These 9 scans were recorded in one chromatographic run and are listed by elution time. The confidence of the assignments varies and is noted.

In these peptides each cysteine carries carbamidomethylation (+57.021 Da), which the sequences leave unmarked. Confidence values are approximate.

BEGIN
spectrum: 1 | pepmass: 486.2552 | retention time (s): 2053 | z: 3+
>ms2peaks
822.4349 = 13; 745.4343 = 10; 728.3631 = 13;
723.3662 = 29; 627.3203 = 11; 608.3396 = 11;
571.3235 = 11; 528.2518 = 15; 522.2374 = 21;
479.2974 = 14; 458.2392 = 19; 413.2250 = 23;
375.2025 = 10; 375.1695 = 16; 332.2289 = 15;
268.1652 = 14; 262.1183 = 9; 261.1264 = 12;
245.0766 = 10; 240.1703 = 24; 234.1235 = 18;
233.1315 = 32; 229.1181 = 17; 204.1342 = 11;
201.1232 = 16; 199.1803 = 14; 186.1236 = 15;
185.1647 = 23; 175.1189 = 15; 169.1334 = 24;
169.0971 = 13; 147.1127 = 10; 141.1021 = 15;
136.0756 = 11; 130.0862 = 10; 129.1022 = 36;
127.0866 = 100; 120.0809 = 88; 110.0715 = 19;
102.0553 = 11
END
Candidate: no reliable match

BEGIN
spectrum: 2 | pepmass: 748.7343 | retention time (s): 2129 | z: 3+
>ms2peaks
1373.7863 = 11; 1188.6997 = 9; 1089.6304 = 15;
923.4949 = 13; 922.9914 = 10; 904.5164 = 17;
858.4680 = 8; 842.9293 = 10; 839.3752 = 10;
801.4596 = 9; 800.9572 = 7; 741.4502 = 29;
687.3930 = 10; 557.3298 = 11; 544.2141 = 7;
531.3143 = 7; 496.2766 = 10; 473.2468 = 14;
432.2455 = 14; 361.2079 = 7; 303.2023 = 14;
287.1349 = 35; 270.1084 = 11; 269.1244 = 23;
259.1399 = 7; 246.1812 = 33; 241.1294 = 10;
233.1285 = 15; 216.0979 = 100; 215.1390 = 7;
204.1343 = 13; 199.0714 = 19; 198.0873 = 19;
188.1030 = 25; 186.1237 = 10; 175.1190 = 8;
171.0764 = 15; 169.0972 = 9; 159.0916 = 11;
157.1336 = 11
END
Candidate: not identified

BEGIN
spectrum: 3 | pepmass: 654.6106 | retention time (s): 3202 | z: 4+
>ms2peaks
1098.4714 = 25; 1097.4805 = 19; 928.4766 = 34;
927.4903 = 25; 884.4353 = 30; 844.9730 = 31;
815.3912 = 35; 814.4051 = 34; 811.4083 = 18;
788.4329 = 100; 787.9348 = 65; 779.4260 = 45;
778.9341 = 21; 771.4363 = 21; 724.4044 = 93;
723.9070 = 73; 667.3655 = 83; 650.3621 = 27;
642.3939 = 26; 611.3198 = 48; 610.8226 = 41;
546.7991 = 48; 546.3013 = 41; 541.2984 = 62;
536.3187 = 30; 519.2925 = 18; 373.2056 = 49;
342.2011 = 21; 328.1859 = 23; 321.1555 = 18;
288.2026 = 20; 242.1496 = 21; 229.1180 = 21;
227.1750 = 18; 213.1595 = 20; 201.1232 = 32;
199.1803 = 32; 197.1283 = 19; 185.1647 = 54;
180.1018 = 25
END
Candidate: not identified

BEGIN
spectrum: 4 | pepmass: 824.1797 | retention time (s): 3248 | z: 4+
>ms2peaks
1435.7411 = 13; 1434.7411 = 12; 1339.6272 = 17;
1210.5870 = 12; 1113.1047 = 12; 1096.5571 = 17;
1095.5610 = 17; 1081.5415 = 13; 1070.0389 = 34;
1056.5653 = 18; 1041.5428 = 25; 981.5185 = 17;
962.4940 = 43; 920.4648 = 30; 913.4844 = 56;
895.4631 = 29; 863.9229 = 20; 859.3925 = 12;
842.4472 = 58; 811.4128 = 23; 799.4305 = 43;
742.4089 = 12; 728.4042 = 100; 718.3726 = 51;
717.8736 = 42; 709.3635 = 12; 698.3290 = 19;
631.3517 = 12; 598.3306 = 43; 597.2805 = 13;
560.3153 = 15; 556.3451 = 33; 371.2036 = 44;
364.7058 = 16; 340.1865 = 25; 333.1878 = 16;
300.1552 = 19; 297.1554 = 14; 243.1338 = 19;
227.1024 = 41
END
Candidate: unknown
Several fragments fit a peptide of similar m/z: VIPELNGLLTGM[Oxidation]AFR (2+, m/z 823.95): 597.2805 y5 | 698.3290 y6 | 811.4128 y7 | 981.5185 y9 | 1095.5610 y10 | 1434.7411 y13

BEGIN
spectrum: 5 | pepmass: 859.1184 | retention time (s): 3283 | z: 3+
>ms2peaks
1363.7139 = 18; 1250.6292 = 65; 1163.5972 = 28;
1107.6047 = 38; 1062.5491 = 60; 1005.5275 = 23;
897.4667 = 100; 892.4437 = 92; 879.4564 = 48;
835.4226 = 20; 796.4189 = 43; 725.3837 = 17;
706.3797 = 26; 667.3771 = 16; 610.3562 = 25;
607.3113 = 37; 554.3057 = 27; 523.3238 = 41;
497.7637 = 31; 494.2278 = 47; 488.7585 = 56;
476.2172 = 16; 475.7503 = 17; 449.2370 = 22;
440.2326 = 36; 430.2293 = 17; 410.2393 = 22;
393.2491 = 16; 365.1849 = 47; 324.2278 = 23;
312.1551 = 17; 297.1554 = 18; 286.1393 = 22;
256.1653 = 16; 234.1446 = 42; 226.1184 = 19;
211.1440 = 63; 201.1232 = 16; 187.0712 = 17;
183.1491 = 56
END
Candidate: no reliable match

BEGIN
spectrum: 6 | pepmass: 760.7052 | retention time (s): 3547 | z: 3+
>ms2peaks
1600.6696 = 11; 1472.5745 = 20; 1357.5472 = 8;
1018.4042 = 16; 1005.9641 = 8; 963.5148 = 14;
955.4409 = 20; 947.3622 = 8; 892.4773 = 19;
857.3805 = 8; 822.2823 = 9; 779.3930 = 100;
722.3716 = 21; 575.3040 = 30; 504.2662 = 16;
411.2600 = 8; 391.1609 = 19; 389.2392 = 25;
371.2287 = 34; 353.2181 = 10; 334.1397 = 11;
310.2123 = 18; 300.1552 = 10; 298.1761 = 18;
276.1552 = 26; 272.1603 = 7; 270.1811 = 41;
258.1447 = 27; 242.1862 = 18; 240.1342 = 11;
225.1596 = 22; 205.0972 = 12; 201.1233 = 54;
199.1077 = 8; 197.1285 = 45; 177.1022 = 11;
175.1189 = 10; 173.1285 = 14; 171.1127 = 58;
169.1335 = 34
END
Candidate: no confident match

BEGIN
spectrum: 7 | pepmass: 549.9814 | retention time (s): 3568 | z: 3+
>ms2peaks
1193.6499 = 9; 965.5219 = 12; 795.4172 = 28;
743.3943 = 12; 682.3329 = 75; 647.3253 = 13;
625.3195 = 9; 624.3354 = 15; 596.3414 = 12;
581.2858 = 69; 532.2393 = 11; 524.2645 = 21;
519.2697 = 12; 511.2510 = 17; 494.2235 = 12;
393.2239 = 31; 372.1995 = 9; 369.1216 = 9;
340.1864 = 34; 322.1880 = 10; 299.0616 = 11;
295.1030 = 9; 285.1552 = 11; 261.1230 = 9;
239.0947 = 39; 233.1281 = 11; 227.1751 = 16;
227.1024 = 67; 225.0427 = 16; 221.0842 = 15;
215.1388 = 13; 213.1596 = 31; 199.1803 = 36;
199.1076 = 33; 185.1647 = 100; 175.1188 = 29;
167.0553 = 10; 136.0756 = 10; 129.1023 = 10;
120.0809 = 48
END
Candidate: unknown

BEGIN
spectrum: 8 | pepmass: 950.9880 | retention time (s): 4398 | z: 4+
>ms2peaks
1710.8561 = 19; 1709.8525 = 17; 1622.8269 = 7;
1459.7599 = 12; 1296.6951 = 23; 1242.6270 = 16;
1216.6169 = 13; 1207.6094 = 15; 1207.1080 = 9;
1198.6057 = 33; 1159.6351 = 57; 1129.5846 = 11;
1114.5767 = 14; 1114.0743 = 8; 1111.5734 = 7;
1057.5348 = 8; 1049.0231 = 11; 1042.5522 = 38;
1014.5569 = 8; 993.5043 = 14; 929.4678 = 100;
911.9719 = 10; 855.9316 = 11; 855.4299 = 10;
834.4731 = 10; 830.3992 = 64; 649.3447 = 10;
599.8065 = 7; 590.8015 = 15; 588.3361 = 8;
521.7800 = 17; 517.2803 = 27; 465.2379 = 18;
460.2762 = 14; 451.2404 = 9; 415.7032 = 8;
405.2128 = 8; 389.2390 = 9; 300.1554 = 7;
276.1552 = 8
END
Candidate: none found
Several fragments fit a peptide of similar m/z: TTIRNEDVISSVADALQYISYYHPLDFVQALEK (4+, m/z 950.49): 276.1552 y2 | 389.2390 y3 | 460.2762 y4 | 588.3361 y5 | 830.3992 b7 | 834.4731 y7 | 929.4678 b8 | 1042.5522 b9 | 1129.5846 b10 | 1159.6351 y10 | 1216.6169 b11 | 1296.6951 y11 | 1459.7599 y12 | 1622.8269 y13 | 1709.8525 y14

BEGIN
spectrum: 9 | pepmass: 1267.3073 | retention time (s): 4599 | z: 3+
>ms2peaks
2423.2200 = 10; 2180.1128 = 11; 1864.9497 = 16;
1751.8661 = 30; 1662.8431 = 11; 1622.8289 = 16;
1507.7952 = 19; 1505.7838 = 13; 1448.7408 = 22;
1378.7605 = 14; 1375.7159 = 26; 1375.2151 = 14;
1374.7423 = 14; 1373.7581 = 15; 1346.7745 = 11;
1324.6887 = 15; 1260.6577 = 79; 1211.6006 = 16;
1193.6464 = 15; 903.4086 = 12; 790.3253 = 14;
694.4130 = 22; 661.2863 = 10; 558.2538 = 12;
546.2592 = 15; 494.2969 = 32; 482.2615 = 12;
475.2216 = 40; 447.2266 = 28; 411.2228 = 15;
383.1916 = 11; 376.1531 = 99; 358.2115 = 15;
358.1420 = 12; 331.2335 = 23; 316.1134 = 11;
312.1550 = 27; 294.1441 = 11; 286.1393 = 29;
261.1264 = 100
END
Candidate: unidentified

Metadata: The sample analysed here came from Aliivibrio salmonicida LFI1238. Conditions of this sample: strain: LFI1238; medium: minimal medium with 1% beta-chitin as sole carbon source; time: mid-exponential phase. The peptides result from digestion with trypsin. The peptide ions were fragmented by HCD; the mass spectrometer was Q Exactive.